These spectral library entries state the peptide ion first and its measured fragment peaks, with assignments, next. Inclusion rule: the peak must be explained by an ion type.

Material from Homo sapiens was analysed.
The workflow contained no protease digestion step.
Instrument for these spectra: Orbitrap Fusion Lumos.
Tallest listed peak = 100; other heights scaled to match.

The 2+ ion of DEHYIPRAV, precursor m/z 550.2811
110.072 7 immonium H
136.076 1 immonium Y
217.083 2 a2
249.099 1 internal EH-H2O
267.110 2 internal EH
301.131 2 internal HY
364.127 3 b3-H2O
382.138 16 b3
425.253 1 y4-NH3
442.279 19 y4
517.207 2 a4
545.202 10 b4
555.364 18 y5
658.286 6 b5
718.428 43 y6
855.488 52 y7
911.441 2 b7
966.519 4 y8-H2O
982.478 1 b8
984.530 8 y8
1099.558 100 precursor
P(correct): 0.99

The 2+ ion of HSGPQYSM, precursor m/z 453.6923
101.071 2 immonium Q
104.053 5 immonium M
110.072 8 immonium H
136.076 46 immonium Y
150.059 38 y1
219.081 3 y2-H2O
223.109 5 internal YS-CO
225.099 11 b2
226.119 4 internal PQ
237.091 38 y2
251.104 8 internal YS
282.121 9 b3
283.141 3 internal GPQ
370.174 4 internal SGPQ
382.145 3 y3-H2O
400.155 2 y3
479.238 13 a5
489.222 9 b5-H2O
490.206 2 b5-NH3
507.233 100 b5
642.302 25 a6
652.287 10 b6-H2O
653.271 4 b6-NH3
670.297 46 b6
729.335 5 a7
739.319 14 b7-H2O
740.303 3 b7-NH3
757.330 17 b7
P(correct): 0.99